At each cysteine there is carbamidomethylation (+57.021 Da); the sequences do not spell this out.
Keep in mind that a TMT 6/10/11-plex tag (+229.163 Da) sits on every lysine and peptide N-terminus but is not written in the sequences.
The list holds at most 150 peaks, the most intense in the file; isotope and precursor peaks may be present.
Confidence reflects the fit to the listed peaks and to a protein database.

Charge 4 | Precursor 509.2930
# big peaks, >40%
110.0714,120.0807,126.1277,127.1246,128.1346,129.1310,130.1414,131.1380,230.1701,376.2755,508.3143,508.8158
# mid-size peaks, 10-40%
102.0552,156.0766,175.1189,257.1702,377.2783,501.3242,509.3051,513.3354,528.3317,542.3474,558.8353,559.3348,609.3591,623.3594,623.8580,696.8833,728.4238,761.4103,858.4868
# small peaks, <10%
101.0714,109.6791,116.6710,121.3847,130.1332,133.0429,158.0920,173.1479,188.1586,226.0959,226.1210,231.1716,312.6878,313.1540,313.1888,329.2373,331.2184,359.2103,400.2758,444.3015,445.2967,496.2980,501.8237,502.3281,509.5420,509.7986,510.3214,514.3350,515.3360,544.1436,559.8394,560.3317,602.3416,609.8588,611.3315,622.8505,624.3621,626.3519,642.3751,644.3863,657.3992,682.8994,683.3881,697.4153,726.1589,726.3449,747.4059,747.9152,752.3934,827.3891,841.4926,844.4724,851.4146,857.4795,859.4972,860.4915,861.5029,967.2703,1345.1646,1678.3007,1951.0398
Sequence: TLAEKDEFEHK
Confidence in the match: near certain, 99%
Modifications: only the fixed ones; Formula: C83[13C]12H151N18[15N]3O27; Theoretical neutral mass: 2033.1402 Da; Precursor mass error: +1.3 ppm; Explained intensity: 65%; Bonds covered: 10 of 10; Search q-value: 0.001; Species: Homo sapiens
Peak labels: 102.0552 E immonium | 110.0714 H immonium | 120.0807 F immonium | 126.1277 reporter ion | 127.1246 reporter ion | 128.1346 reporter ion | 129.1310 reporter ion | 130.1332 reporter ion | 130.1414 reporter ion | 131.1380 reporter ion | 230.1701 whole tag | 231.1716 whole tag+i | 257.1702 y2^2 | 312.6878 y3-H2O^2 | 331.2184 b1 | 376.2755 y1 | 377.2783 y1+i | 444.3015 b2 | 501.3242 b5^2 | 501.8237 b5^2+i | 513.3354 y2 | 514.3350 y2+i | 515.3360 b3 | 558.8353 b6^2 | 559.3348 b6^2+i | 559.8394 b6^2+2i | 623.3594 b7^2 | 623.8580 b7^2+i | 624.3621 y3-H2O | 642.3751 y3 | 644.3863 b4 | 696.8833 b8^2 | 761.4103 b9^2

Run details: Sample: Homo sapiens. The sample: run type: fraction series; material: synovial tissue; mixed groups: rheumatoid arthritis pools and osteoarthritis pools; extract: high pH reversed-phase peptide fraction. Digestion enzyme: trypsin. Acquisition: HCD on Q Exactive.